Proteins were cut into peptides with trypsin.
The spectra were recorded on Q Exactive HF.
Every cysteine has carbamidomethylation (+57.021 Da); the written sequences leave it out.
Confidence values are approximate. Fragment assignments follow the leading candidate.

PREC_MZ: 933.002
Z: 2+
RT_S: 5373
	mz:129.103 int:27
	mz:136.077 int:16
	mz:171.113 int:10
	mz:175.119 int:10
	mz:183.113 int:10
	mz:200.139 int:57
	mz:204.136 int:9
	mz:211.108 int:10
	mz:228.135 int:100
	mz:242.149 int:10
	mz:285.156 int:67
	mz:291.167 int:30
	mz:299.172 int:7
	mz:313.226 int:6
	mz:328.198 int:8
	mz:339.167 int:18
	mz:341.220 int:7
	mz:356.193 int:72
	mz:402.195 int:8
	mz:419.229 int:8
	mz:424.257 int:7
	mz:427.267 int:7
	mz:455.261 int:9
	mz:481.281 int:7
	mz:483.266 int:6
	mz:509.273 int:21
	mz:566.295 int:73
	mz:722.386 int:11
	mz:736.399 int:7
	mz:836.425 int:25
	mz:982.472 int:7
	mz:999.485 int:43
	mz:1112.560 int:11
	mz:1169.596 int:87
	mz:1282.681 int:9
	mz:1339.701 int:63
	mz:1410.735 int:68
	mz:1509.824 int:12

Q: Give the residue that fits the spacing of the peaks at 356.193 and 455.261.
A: A residue mass of 99.068, that of valine (V), matches the observed gap of 99.068.

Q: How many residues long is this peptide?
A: Number of residues: 19.

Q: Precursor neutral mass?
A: Subtract 1.00728 from the m/z and multiply the result by 2: 1863.989 Da.

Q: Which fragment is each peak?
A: y2 +GK 204.136, y3 +S 291.167, y4 +Q 419.229, y5 +F 566.295, y7 +GV 722.386, y8 +N 836.425, y9 +Y 999.485, y11 +GL 1169.596, y12 +L 1282.681, y13 +G 1339.701, y14 +A 1410.735, y15 +V 1509.824, b2 +NL 228.135, b3 +G 285.156, b4 +A 356.193, b5 +V 455.261, y1-18 129.103, y4-17 402.195, y9-17 982.472, b2-17 211.108, b4-17 339.167, b6-17 509.273, b9-17 736.399, a2 200.139, a4 328.198, a5 427.267, internal LG 171.113, internal LGA 242.149, internal GAVA 299.172, internal LGAV 341.220, imm. Y 136.077

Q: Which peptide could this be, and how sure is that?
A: NLGAVAGLGLYNGVFQSGK
Posterior probability: 99%

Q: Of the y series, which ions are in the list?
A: y2, y3, y4, y5, y7, y8, y9, y11, y12, y13, y14 and y15.

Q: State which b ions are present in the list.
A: b2, b3, b4 and b5.